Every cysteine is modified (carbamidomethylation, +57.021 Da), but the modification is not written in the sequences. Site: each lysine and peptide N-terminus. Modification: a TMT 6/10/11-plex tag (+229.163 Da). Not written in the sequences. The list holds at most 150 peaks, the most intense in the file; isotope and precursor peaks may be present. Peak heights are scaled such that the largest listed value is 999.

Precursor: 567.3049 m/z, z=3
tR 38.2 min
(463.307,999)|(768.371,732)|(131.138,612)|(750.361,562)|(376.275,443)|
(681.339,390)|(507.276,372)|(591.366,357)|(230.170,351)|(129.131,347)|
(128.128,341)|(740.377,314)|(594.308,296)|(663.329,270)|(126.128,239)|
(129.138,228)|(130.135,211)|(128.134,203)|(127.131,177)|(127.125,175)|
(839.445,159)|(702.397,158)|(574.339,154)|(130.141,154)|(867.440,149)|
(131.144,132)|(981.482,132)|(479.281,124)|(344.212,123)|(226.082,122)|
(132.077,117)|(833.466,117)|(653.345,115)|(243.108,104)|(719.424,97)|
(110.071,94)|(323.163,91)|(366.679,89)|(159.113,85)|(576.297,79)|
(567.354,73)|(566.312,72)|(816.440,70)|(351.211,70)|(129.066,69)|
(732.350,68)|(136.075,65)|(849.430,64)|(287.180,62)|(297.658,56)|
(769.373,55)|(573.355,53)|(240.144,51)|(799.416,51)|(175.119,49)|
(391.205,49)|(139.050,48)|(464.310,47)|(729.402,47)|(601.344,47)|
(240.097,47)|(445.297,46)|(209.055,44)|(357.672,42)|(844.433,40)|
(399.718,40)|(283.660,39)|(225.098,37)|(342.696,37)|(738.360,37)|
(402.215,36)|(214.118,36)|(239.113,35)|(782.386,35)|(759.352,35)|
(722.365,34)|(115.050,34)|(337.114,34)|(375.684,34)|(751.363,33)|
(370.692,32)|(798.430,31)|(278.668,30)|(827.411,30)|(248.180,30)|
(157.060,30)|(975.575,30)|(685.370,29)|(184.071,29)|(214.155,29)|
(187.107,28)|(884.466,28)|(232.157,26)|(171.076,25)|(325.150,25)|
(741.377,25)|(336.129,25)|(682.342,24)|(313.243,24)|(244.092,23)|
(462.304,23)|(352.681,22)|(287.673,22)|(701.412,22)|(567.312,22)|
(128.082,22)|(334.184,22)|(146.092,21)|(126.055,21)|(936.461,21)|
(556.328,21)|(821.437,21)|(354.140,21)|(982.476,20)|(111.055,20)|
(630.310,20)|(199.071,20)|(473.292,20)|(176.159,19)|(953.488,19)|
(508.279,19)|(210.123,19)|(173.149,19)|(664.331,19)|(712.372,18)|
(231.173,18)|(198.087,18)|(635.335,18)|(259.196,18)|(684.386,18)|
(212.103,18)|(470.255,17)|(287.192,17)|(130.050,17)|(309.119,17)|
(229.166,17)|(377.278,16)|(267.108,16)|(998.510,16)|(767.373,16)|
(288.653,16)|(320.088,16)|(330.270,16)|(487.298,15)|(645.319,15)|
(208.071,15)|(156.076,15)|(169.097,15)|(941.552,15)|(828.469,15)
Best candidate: GGYSSSVNQQSK - very high, 99%
Elemental formula: C66[13C]8H120N18[15N]2O25; Calculated mass: 1698.8943 Da; Precursor mass error: -0.8 ppm; Backbone bonds with an ion: 11 of 11; Protein's organism: Drosophila melanogaster
Peaks accounted for: {"126.128": "reporter", "127.125": "reporter", "127.131": "reporter", "128.128": "reporter", "128.134": "reporter", "129.131": "reporter", "129.138": "reporter", "130.135": "reporter", "130.141": "reporter", "131.138": "reporter", "131.144": "reporter", "136.075": "Imm-Y", "159.113": "internal SV-CO", "169.097": "internal SV-H2O", "187.107": "internal SV", "214.118": "internal VN", "230.170": "intact tag", "231.173": "intact tag isotope", "232.157": "y2++", "243.108": "internal NQ", "259.196": "a1+", "287.180": "y3-H2O++", "287.192": "b1+", "287.673": "y3-NH3++", "344.212": "b2+", "351.211": "y4-H2O++", "376.275": "y1+", "377.278": "y1+ isotope", "445.297": "y2-H2O+", "463.307": "y2+", "464.310": "y2+ isotope", "479.281": "a3+", "507.276": "b3+", "508.279": "b3+ isotope", "566.312": "a4+", "567.312": "a4+ isotope", "573.355": "y3-H2O+", "574.339": "y3-NH3+", "576.297": "b4-H2O+", "591.366": "y3+", "594.308": "b4+", "653.345": "a5+", "663.329": "b5-H2O+", "664.331": "b5-H2O+ isotope", "681.339": "b5+", "682.342": "b5+ isotope", "701.412": "y4-H2O+", "702.397": "y4-NH3+", "719.424": "y4+", "740.377": "a6+", "741.377": "a6+ isotope", "750.361": "b6-H2O+", "751.363": "b6-H2O+ isotope", "768.371": "b6+", "769.373": "b6+ isotope", "816.440": "y5-NH3+", "833.466": "y5+", "839.445": "a7+", "849.430": "b7-H2O+", "867.440": "b7+", "953.488": "a8+", "981.482": "b8+"}

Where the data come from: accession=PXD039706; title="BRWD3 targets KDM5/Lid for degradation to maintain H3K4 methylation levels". Sample origin: Drosophila melanogaster. Experimental condition: material: embryos; time: 18-24 h after egg laying; extract: anti-HA immunoprecipitation; mixed conditions: BRWD3-HA IP and Oregon-R control IP, 3 replicates each. Cleavage enzyme: trypsin. Spectra from Orbitrap Fusion, fragmentation method HCD.